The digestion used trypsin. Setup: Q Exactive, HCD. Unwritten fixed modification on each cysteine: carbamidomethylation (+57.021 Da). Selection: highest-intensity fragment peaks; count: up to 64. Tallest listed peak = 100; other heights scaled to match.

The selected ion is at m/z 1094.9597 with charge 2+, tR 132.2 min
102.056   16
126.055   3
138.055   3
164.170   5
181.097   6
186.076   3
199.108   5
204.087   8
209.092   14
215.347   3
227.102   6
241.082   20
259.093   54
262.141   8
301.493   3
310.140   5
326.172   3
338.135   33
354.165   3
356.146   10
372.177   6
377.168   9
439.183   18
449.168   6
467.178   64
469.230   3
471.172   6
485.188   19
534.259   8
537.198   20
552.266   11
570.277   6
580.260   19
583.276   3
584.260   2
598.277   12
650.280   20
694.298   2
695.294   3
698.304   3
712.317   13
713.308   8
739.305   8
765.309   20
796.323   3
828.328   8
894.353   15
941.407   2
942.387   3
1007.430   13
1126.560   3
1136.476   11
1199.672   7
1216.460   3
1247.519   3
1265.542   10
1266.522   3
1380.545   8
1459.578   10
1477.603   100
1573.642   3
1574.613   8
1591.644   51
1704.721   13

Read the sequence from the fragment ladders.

For the precursor at m/z 1094.9597 in charge state 2+, the neutral mass is 2187.905 Da.

y ladder as read from the C-terminus, with water plus a proton (19.018) as the base:
y2 262.141: +243.123 = perhaps D + K, or R + S (order unknown)
y3 377.168: +115.027 = D
y4 537.198: +160.030 = C(+57.02)
y5 650.280: +113.082 = L/I
y6 765.309: +115.029 = D
y7 894.353: +129.044 = E
y8 1007.430: +113.077 = L/I
y9 1136.476: +129.046 = E
y11 1380.545: +244.069 = perhaps D + E, or M(+15.99) + P (order unknown)
y12 1477.603: +97.058 = P
y13 1591.644: +114.041 = N
y14 1704.721: +113.077 = L/I
MH+ exceeds the last y ion by 484.19, corresponding to residues not identified by this step

From the N-terminus, the b series, with one proton (1.007) as its origin:
b2 227.102: +226.095 = perhaps E + P (order unknown)
b3 356.146: +129.044 = E
b4 485.188: +129.042 = E
b5 598.277: +113.089 = L/I
b6 712.317: +114.040 = N

What the steps support is [226.095 Da]EELNP[244.069 Da]ELEDLCD[243.123 Da]; they leave the rest open. Any L could be I.

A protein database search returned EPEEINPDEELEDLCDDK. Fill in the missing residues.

The gap of 226.095 is EP, calculated 226.095.
The gap of 244.069 is DE, calculated 244.070.
The gap of 243.123 is DK, calculated 243.122.
Whole peptide: calculated 2187.900 Da, measured 2187.905.

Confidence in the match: very high
Matched peaks: 102.056 (a(1)); 199.108 (a(2)); 209.092 (b(2)-H2O); 227.102 (b(2)); 241.082 (int EE-H2O); 259.093 (int EE); 262.141 (y(2)); 338.135 (b(3)-H2O); 354.165 (int EEI-H2O); 356.146 (b(3)); 372.177 (int EEI); 377.168 (y(3)); 467.178 (b(4)-H2O); 469.230 (int PEEI); 471.172 (int PDEE); 485.188 (b(4)); 537.198 (y(4)); 570.277 (a(5)); 580.260 (b(5)-H2O); 583.276 (int PEEIN); 584.260 (int PDEEL); 598.277 (b(5)); 650.280 (y(5)); 694.298 (b(6)-H2O); 695.294 (b(6)-NH3); 712.317 (b(6)); 739.305 (y(12)^2); 765.309 (y(6)); 796.323 (y(13)^2); 894.353 (y(7)); 1007.430 (y(8)); 1136.476 (y(9)); 1247.519 (y(10)-H2O); 1380.545 (y(11)); 1459.578 (y(12)-H2O); 1477.603 (y(12)); 1573.642 (y(13)-H2O); 1574.613 (y(13)-NH3); 1591.644 (y(13)); 1704.721 (y(14))